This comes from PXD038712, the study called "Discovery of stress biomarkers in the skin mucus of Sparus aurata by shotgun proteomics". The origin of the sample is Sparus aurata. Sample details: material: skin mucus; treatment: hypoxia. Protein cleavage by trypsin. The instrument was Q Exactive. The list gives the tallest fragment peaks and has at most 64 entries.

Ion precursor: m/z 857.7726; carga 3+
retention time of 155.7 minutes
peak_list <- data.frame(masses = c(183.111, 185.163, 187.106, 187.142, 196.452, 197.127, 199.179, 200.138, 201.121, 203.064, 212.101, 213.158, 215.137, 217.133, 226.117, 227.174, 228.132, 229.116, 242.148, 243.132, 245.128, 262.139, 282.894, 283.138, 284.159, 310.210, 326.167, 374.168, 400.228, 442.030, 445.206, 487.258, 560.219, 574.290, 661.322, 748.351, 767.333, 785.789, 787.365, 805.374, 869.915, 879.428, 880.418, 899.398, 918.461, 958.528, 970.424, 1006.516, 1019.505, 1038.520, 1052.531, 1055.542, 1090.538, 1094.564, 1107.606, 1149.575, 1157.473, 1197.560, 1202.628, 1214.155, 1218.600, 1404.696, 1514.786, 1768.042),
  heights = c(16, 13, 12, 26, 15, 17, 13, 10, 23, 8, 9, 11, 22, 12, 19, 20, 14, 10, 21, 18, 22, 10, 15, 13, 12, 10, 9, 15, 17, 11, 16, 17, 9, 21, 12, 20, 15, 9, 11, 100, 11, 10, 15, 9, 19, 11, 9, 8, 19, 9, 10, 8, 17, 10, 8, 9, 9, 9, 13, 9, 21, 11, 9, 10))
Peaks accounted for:
y3 +PQR: 400.23
y4 +S: 487.26
y5 +S: 574.29
y6 +S: 661.32
y7 +S: 748.35
y8 +G: 805.37
y9 +I: 918.46
y10 +T: 1019.51
y11 +A: 1090.54
y12 +Q: 1218.60
b2 +LS: 201.12
b9: 1052.53
y8-H2O: 787.37
b2-H2O: 183.11
int(PFE): 374.17
int(PFEA): 445.21
Putative IDs:
* LSFPFEAFLSTLQATIGSSSSPQR | 0.99
Modified residues: none
Elemental formula: C116H179N29O37
Monoisotopic mass: 2570.3017 Da
Backbone bonds with an ion: 12 of 23
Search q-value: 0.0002
Species: Sparus aurata